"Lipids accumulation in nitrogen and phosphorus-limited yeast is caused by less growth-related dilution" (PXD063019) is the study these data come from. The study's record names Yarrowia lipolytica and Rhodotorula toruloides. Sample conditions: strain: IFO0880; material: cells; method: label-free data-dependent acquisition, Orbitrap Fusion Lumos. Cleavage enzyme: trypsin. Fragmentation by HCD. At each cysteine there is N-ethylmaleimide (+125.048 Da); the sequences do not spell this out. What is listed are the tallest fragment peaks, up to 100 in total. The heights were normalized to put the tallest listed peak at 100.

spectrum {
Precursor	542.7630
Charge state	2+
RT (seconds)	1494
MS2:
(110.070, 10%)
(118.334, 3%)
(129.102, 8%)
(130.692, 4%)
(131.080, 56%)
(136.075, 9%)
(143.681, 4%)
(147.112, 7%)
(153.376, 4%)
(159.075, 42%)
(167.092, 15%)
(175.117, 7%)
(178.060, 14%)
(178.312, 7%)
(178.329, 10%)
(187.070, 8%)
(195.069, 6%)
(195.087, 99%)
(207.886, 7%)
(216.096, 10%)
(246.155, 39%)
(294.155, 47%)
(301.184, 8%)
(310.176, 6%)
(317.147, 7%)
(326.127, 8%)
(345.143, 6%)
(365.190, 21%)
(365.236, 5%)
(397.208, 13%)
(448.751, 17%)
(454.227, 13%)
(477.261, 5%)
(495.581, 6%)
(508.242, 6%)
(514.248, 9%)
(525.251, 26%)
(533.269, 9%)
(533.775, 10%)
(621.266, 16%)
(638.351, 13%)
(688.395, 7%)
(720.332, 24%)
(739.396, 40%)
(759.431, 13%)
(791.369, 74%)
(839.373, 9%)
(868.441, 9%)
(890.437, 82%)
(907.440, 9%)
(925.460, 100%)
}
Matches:
1. GHVAVEMDAR - almost certain
Modifications: none; Intensity explained: 47%; Bond coverage: 7 of 9; Precursor neutral mass: 1083.511 Da; Order not shown by the fragments: E6-D8
Peaks accounted for:
195.09,b2
890.44,y8
791.37,y7
294.16,b3
246.16,y2
720.33,y6
365.19,b4
621.27,y5
167.09,a2
110.07,imm H
514.25,y9++
839.37,b8
187.07,internal DA
175.12,y1
Probable second peptide in the scan: SAGETIQSYK, charge 2, m/z 542.27; its peaks: y1 147.11, b2 159.08, b3 216.10, y2 310.18, y3 397.21, y5 638.35, y6 739.40, y7 868.44, y8 925.46